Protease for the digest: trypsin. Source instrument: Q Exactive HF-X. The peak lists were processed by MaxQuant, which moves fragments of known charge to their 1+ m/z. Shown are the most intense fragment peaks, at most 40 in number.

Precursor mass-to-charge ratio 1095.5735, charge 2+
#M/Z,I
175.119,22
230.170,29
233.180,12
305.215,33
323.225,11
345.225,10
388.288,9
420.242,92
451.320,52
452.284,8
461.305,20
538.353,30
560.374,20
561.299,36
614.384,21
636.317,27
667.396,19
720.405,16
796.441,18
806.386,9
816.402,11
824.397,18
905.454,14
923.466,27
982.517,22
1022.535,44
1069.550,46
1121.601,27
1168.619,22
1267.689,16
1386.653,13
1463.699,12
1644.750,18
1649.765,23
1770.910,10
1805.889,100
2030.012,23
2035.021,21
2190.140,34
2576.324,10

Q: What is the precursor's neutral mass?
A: Subtract 1.00728 from the m/z and multiply the result by 2: 2189.132 Da.

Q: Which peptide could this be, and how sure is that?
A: (tmtpro)-N(deam)TDTSVVVSWEESK(tmtpro) (confident)

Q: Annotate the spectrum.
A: 305.215 = whole tag; 420.242 = b1; 451.320 = y1; 538.353 = y2; 636.317 = b3; 667.396 = y3; 796.441 = y4; 806.386 = b5-H2O; 824.397 = b5; 905.454 = b6-H2O; 923.466 = b6; 982.517 = y5; 1022.535 = b7; 1069.550 = y6; 1121.601 = b8; 1168.619 = y7; 1267.689 = y8; 1770.910 = y13; 2190.140 = prec

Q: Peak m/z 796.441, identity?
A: m/z 796.441, ion y4, the last 4 residues (EESK), charge 1+.

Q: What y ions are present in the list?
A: y1, y2, y3, y4, y5, y6, y7, y8 and y13.

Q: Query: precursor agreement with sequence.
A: Against the calculated m/z of 1095.5747, the error is -1.1 ppm.

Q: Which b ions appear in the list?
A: b1, b3, b5, b6, b7 and b8.